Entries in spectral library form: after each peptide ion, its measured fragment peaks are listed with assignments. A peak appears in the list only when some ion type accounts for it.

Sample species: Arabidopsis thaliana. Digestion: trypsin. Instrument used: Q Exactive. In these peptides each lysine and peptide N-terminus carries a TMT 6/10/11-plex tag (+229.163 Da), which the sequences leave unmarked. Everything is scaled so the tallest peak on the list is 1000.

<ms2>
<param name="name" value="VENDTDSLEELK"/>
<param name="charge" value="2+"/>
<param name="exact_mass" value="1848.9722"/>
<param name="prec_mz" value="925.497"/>
<m_z>230.170 301.244 329.238 376.276 430.287 458.281 489.359 544.330 572.325 618.403 687.352 747.444 903.427 947.563 990.457 1103.543 1232.583 1361.617</m_z>
<abundance>1000 170 95 331 32 94 97 28 32 72 150 74 205 26 43 31 81 42</abundance>
<annotation>"cleaved tag" "a(1)" "b(1)" "y(1)" "a(2)" "b(2)" "y(2)" "a(3)" "b(3)" "y(3)" "b(4)" "y(4)" "b(6)" "y(6)" "b(7)" "b(8)" "b(9)" "b(10)"</annotation>
</ms2>
Match confidence: firm